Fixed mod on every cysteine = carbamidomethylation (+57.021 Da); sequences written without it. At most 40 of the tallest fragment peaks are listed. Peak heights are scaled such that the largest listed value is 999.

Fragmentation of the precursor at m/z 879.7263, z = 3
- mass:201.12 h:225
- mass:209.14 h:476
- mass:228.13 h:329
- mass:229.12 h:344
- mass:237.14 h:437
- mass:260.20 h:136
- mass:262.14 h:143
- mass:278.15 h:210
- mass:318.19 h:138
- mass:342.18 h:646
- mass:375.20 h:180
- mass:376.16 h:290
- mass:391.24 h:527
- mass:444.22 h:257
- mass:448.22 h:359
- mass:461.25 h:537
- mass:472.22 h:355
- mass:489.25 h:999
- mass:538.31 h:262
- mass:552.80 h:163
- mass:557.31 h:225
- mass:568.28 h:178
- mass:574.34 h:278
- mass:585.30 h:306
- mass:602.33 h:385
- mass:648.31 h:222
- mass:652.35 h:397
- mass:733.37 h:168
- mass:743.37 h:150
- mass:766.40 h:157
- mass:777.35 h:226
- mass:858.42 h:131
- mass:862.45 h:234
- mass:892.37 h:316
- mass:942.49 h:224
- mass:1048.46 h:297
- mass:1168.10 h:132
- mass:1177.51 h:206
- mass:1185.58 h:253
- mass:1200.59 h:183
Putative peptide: IDVDTRLEQDQM[Oxidation]EGVDEAEWDK
Chance of being right: 0.90
Runners-up: none found
Mods: oxidation on M12
Chemical formula: C109H169N29O45S
Calculated monoisotopic mass: 2636.1548 Da
Intensity explained: 30%
Backbone bonds with an ion: 10 of 21
Protein match: Coronin-7 (pod-1, K8F7Z0)
Measured neutral mass: 2636.157 Da
Order not fixed by the main ion series: I1-D2, V3-E8, Q9-D10, Q11-M12, G14-V15, A18-E19, D21-K22
Fragment matches: a2 (201.12) | b2 (229.12) | y2 (262.14) | b6-17(2+) (342.18) | y3 (448.22) | y5 (648.31) | y6 (777.35) | y7 (892.37) | b8 (942.49) | y9 (1048.46) | y10 (1177.51) | b10 (1185.58)

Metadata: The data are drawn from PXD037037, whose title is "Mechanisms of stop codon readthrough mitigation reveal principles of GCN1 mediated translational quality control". The study covers Caenorhabditis elegans and Homo sapiens. The peptides come from proteins digested with trypsin. Instrument used: Q Exactive HF. Fragmentation used: HCD.